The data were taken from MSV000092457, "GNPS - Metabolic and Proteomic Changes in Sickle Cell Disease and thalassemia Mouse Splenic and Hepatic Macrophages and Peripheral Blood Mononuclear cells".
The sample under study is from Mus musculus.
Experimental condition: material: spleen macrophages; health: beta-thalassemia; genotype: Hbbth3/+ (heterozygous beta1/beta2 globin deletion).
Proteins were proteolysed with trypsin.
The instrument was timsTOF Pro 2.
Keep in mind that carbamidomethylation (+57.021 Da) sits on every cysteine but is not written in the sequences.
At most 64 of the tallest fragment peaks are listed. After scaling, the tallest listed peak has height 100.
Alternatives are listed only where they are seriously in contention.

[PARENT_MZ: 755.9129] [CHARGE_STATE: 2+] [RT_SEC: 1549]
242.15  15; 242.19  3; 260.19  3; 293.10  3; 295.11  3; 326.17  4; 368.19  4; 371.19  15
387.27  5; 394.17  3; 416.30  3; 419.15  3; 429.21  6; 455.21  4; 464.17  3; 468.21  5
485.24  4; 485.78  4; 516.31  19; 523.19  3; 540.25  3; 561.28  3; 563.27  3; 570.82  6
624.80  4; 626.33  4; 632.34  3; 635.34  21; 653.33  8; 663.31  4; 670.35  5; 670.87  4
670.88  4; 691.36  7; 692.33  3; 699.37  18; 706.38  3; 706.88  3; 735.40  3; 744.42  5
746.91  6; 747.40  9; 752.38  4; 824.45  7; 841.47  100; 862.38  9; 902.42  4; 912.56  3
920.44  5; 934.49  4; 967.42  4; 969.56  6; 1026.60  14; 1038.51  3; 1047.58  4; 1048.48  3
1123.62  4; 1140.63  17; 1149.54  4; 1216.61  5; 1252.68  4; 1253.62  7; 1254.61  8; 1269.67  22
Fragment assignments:
- 387.27: y3 +VLR
- 516.31: y4 +E
- 744.42: y6 +LD
- 841.47: y7 +P
- 969.56: y8 +K
- 1026.60: y9 +G
- 1140.63: y10 +N
- 570.82: y10++
- 1269.67: y11 +E
- 635.34: y11++
- 699.37: y12++ +Q
- 242.15: b2 +LQ
- 371.19: b3 +E
- 485.24: b4 +N
- 670.35: b6 +GK
- 824.45: y7-NH3
- 1123.62: y10-NH3
- 1252.68: y11-NH3
- 626.33: y11-H2O++
- 468.21: b4-NH3
- 653.33: b6-NH3
- 746.91: prec-H2O++
- 747.40: prec-NH3++
- 326.17: int(PLD)
- 429.21: int(ENGK)
Ranked matches:
* LQENGKPLDEVLR	firm
Molecular formula: C65H111N19O22
Precursor error: -2.6 ppm
Intensity explained: 69%
Backbone bonds with an ion: 9 of 12
From protein: Annexin A1 (Anxa1, P10107)
Protein positions: 85-97
Taxon: Mus musculus
Precursor neutral mass: 1509.811 Da
Residues whose order the peaks leave open: L8-D9, V11-R13